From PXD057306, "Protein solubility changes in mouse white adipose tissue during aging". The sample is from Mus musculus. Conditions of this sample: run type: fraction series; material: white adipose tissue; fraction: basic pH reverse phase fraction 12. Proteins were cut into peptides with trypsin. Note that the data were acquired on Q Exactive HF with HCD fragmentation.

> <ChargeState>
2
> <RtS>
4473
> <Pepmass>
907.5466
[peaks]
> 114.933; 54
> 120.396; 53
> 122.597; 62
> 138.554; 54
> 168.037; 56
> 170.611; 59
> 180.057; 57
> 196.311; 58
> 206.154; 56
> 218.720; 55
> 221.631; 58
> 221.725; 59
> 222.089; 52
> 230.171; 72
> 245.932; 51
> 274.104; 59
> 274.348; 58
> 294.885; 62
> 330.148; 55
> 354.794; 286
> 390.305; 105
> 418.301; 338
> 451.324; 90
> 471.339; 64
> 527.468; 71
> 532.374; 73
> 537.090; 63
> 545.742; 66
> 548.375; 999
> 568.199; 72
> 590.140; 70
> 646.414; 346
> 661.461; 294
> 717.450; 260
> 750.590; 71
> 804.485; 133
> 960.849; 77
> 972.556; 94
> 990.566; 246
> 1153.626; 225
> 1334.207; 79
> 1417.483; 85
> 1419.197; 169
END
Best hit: (tmtpro)-LLDASWYLPK(tmtpro) (confident, 99%)
Formula: C75[13C]14H138N14[15N]4O21
Precursor mass error: +8.3 ppm
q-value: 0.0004
Protein match: 3-mercaptopyruvate sulfurtransferase (Mpst, Q99J99)
Residues: 31-40
Observed mass: 1813.079 Da
Ion assignments: y2 = 548.375, b3 = 646.414, b1 = 418.301, y3 = 661.461, b4 = 717.450, b6 = 990.566, b7 = 1153.626, b5 = 804.485, a1 = 390.305, b6-18 = 972.556, y1 = 451.324, int DAS = 274.104